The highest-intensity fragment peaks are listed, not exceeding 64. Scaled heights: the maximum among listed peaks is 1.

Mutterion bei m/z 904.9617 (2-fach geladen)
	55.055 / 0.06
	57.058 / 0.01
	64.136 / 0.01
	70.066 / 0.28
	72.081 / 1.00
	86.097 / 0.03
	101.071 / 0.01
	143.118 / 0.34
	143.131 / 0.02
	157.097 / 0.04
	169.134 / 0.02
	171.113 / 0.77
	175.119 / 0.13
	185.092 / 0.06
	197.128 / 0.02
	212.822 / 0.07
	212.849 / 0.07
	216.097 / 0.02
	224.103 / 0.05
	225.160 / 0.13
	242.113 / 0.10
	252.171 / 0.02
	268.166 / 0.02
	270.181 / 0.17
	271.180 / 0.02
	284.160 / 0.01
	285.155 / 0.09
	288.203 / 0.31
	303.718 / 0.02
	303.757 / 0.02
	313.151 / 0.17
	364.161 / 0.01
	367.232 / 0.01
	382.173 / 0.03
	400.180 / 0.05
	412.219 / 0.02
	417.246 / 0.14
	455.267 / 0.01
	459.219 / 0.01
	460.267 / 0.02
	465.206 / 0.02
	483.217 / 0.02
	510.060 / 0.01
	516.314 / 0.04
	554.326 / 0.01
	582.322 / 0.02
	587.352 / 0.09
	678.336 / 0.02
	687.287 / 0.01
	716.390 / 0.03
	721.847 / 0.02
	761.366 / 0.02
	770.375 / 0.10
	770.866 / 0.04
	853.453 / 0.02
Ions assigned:
y1	175.12
y2	288.20
y3	417.25
y4	516.31
y5	587.35
y6	716.39
y7	853.45
y13++	678.34
y14++	721.85
y15++	770.38
b2	171.11
b3	270.18
b4	367.23
b7	582.32
b16++	761.37
y2-NH3	271.18
b3-H2O	252.17
a2	143.12
a7	554.33
internal PS-CO	157.10
internal VP-CO	169.13
internal PS	185.09
internal VP	197.13
internal SGA	216.10
internal PSG-H2O	224.10
internal PSG	242.11
internal VPS	284.16
internal PSGA	313.15
internal PSGAS	400.18
immonium P	70.07
immonium V	72.08
immonium L/I	86.10
Peptide: GIVPSGASTGEHEAVELR (99%)
Mods: none
Calculated mass: 1807.9064 Da
Mass error: +1.3 ppm
Backbone bonds with an ion: 12 of 17
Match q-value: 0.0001
Organism: Fructobacillus tropaeoli

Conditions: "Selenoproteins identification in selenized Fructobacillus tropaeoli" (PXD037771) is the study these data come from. The biological material was derived from Fructobacillus tropaeoli. Recorded for this sample: strain: CRL 2034; material: cell-free extract; medium: MRSf; time: 24 h growth; extract: size-exclusion chromatography selenium peak fraction, trypsin digest. Digestion enzyme: trypsin. Tandem mass spectra were obtained on Q Exactive HF by means of HCD fragmentation.